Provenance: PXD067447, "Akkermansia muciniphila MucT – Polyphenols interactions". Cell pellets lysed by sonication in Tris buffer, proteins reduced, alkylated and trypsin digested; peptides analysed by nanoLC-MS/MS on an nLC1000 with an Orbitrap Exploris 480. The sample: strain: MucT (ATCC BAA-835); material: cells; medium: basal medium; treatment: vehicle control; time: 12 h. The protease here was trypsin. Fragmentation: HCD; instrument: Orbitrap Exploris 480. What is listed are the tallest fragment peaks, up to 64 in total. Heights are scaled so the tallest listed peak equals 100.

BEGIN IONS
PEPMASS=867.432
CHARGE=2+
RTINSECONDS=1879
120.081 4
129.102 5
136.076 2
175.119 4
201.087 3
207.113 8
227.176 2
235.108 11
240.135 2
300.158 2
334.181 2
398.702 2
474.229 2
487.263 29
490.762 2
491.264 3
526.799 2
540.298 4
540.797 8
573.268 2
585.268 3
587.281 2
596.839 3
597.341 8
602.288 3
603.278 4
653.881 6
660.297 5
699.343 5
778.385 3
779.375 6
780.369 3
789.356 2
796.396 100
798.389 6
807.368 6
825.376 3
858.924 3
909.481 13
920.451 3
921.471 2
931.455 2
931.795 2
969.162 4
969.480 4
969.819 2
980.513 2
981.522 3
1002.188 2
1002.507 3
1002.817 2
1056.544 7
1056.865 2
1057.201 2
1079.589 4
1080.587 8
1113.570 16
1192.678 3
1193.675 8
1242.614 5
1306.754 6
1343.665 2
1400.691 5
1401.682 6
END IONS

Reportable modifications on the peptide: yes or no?
No reportable modification.

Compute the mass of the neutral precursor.
The calculation (m/z − 1.00728) × 2 returns 1732.849 Da.

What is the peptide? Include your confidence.
1. SFVGTEGFIPPDGPGTR	0.99

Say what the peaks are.
imm F (120.081), y1 (175.119), a2 (207.113), b2 (235.108), b3 (334.181), y8++ (398.702), y5 (487.263), y6-NH3 (585.268), y6 (602.288), b6-H2O (603.278), b7-H2O (660.297), y7 (699.343), y8-H2O (778.385), y8-NH3 (779.375), y8 (796.396), b8-H2O (807.368), b8 (825.376), p-NH3++ (858.924), y9 (909.481), b9-H2O (920.451), y10 (1056.544), y11 (1113.570), y12 (1242.614), y13 (1343.665), y14 (1400.691), b14 (1401.682)

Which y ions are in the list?
y1, y5, y6, y7, y8, y9, y10, y11, y12, y13 and y14.

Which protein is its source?
Serine/threonine protein kinase (Amuc_0078, B2ULD4), residues 195 to 211.